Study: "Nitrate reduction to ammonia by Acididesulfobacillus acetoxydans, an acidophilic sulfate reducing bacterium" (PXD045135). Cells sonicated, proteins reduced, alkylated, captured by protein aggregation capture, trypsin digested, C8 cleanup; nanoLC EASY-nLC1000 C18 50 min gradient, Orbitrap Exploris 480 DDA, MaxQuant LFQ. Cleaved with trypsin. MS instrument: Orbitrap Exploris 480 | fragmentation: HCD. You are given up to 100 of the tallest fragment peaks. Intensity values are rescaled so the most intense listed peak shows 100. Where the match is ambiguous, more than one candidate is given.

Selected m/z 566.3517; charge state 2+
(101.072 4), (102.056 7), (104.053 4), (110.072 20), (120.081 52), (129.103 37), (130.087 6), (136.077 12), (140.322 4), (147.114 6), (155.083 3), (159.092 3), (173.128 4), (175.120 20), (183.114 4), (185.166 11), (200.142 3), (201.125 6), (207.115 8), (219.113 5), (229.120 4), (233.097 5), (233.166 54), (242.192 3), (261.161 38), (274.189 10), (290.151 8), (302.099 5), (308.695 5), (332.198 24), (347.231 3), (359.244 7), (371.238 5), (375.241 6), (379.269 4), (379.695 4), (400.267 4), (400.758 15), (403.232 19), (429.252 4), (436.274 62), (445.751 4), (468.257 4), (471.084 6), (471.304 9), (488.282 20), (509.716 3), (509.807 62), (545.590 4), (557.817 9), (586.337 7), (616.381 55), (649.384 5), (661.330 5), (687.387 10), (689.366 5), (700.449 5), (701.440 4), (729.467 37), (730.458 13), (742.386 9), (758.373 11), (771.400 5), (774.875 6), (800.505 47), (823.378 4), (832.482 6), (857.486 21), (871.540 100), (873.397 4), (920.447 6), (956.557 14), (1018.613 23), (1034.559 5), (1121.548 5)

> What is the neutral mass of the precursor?
M = (m/z − 1.00728) × 2 = 1130.689 Da.

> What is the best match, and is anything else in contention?
IFAAIKELAR (confidence 99%)

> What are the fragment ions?
102.056 immonium E, 120.081 immonium F, 175.120 y1, 219.113 internal FA, 233.166 a2, 261.161 b2, 290.151 internal FAA, 308.695 y5++, 332.198 b3, 359.244 y3, 375.241 a4, 400.758 y7++, 403.232 b4, 436.274 y8++, 488.282 y4, 509.807 y9++, 616.381 y5, 729.467 y6, 800.505 y7, 871.540 y8, 1018.613 y9